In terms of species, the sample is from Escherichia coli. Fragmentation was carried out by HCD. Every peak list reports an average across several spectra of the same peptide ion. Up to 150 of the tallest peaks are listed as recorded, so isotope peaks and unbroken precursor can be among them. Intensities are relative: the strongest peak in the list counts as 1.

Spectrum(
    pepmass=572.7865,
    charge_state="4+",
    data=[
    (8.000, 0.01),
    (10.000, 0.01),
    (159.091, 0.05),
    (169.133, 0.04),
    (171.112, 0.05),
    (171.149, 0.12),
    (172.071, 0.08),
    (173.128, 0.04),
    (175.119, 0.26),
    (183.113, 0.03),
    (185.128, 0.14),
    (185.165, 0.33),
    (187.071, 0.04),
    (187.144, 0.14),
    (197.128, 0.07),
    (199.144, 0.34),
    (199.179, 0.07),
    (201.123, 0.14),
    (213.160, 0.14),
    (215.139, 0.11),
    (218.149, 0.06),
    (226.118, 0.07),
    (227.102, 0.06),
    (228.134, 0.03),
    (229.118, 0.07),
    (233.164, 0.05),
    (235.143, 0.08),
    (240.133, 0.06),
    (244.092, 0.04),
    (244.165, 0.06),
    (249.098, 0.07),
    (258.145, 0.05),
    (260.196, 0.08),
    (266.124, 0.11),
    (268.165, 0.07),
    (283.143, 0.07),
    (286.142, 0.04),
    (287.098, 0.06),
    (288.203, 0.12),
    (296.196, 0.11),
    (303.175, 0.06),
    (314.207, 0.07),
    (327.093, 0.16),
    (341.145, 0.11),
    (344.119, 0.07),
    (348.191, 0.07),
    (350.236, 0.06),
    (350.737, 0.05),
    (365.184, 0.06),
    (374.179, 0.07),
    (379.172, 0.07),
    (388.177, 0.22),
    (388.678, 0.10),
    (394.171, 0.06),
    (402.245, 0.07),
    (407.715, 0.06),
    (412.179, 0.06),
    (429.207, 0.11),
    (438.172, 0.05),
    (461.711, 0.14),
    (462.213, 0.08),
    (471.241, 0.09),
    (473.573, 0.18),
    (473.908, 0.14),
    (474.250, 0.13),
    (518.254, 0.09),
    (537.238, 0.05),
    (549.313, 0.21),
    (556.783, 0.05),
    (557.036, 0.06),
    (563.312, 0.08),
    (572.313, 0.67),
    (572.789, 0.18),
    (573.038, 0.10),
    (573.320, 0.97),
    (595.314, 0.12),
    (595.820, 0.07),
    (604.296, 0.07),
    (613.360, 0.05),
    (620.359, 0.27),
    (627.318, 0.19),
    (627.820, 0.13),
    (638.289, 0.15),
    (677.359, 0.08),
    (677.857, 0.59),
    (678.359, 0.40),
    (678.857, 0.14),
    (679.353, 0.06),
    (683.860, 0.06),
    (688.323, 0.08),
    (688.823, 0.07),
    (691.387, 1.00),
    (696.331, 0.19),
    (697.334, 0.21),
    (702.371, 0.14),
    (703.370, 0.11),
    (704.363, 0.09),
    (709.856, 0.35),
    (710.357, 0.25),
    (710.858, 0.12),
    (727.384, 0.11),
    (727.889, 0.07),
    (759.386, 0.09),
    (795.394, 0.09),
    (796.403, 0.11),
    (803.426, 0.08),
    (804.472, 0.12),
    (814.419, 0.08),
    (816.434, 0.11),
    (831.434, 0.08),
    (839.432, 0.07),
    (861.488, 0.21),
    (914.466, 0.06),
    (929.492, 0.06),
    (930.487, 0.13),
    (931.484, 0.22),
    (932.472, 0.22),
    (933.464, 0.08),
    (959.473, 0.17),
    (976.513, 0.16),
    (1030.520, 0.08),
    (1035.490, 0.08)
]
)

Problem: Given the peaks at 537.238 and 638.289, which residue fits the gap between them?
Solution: It works out to 101.051, which fits threonine (T) (residue mass 101.048).

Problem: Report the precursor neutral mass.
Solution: From (m/z − 1.00728) × 4 we get 2287.117 Da.

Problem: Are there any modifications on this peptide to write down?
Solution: Yes. To report: oxidation on M18.

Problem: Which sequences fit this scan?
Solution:
* HQGDVTHFLPENVHQALM(ox)AK (confidence 0.99)

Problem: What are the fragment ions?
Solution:
201.123: y2-NH3
218.149: y2
249.098: b2-NH3
266.124: b2
365.184: y3
379.172: b7-H2O++
388.177: b7++
388.678: b7++ iso1
407.715: y7++
438.172: b4
461.711: b8++
462.213: b8++ iso1
518.254: b9++
537.238: b5
549.313: y5
556.783: precursor-CH4SO++++
557.036: precursor-CH4SO++++ iso1
572.789: precursor++++
573.038: precursor++++ iso1
595.314: y11-CH4SO++
595.820: y11-CH4SO++ iso1
604.296: b16+++
613.360: y6-CH4SO
627.318: y11++
627.820: y11++ iso1
638.289: b6
677.359: y6
683.860: y12++
688.323: b12++
688.823: b12++ iso1
814.419: y7
1035.490: b9

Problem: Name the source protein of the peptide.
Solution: Phosphopantetheine adenylyltransferase (coaD, P0A6I6), residues 138 to 157.